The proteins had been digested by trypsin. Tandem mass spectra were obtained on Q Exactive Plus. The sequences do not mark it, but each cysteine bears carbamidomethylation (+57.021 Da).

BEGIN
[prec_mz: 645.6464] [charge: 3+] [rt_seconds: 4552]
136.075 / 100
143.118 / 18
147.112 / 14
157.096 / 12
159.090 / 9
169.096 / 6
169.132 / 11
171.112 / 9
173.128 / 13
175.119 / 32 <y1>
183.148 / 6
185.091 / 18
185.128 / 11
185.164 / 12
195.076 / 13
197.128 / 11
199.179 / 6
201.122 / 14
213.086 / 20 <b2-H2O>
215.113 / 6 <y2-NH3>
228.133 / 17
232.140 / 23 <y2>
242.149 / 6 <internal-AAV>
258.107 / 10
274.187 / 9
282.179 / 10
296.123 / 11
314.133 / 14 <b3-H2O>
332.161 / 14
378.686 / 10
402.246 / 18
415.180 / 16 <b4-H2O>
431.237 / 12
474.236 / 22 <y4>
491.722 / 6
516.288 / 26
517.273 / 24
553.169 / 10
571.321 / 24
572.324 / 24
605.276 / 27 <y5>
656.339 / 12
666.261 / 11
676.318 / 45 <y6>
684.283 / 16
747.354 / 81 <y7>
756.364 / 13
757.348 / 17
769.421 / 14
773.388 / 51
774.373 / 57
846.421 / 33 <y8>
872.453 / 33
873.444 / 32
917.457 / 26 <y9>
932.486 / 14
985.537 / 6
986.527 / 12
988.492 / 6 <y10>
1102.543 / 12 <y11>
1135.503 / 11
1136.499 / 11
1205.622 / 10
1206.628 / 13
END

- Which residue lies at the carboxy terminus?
  Arginine, i.e. R.

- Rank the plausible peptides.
  (+42.01)-STTTTDALNAAVAAMNQGR
Posterior probability: 99%
Close rivals: n/a

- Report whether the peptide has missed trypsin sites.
  No missed cleavages.